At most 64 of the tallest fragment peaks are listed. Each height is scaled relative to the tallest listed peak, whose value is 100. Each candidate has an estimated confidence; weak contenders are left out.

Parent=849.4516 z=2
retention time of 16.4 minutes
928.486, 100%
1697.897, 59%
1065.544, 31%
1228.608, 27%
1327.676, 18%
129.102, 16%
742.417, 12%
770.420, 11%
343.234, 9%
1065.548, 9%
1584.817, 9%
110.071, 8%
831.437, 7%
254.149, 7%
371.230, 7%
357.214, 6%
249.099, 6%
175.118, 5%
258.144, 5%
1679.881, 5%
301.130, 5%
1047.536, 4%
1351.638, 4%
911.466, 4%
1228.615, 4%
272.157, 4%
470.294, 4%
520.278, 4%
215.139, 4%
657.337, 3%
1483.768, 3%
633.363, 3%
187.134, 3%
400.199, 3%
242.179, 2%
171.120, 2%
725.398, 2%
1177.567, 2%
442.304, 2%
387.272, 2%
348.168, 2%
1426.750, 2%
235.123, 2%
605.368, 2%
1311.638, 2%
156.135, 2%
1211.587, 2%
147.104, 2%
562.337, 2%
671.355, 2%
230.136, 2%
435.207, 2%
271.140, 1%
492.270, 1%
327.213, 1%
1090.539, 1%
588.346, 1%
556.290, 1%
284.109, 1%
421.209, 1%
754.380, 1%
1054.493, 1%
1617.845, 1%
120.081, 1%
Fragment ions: 175.118 (y1 +R); 387.272 (y3 +LV); 831.437 (y7); 928.486 (y8 +P); 1065.544 (y9 +H); 1228.608 (y10 +Y); 1327.676 (y11 +V); 1426.750 (y12 +V); 1483.768 (y13 +G); 1584.817 (y14 +T); 215.139 (b2 +IT); 371.230 (b4 +GV); 470.294 (b5 +V); 633.363 (b6 +Y); 770.420 (b7 +H); 1311.638 (b12); 911.466 (y8-NH3); 1047.536 (y9-H2O); 1211.587 (y10-NH3); 254.149 (b3-H2O); 343.234 (a4); 442.304 (a5); 605.368 (a6); 1697.897 (precursor); 258.144 (internal TGV); 301.130 (internal YH); 357.214 (internal TGVV); 400.199 (internal VYH); 110.071 (imm. H)
Candidate: ITGVVYHPSNNELVR
How sure: 0.99
Alternatives: -
Calculated monoisotopic mass: 1696.8897 Da | Error: -0.6 ppm | Explained intensity: 77% | Bond coverage: 10 of 14 | Precursor neutral mass: 1696.889 Da | Stretches of unproven order: S9-E12, L13-V14

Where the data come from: The proteins had been digested by trypsin.